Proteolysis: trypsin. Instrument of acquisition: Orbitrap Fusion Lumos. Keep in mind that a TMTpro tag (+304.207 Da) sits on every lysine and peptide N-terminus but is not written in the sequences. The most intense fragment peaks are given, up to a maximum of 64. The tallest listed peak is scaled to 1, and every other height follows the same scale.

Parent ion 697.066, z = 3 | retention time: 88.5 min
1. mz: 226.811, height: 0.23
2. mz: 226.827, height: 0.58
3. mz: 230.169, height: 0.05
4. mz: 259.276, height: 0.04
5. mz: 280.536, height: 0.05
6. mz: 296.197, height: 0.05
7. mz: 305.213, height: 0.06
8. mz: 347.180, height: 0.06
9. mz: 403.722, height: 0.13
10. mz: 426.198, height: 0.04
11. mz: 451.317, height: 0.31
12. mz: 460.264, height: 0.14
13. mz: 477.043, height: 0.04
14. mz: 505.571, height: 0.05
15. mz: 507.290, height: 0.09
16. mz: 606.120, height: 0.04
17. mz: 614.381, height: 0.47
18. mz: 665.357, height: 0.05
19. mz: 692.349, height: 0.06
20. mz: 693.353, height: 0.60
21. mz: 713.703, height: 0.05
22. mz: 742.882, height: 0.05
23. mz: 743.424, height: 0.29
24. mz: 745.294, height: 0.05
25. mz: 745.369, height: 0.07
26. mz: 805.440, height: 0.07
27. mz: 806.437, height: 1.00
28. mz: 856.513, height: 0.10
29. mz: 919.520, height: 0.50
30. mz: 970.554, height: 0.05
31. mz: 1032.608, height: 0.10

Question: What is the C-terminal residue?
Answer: Lysine, K.

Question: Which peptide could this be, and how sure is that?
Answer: AMGELLLSNLEYK
Est. probability: 99%
Next best: n/a

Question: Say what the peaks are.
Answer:
mz,ion
305.213,tag ion
451.317,y1
507.290,b2
614.381,y2
665.357,a4
693.353,b4
743.424,y3
806.437,b5
856.513,y4
919.520,b6
970.554,y5
1032.608,b7

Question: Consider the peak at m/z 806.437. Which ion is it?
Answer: m/z 806.437, ion b5, the first 5 residues (AMGEL), charge 1+.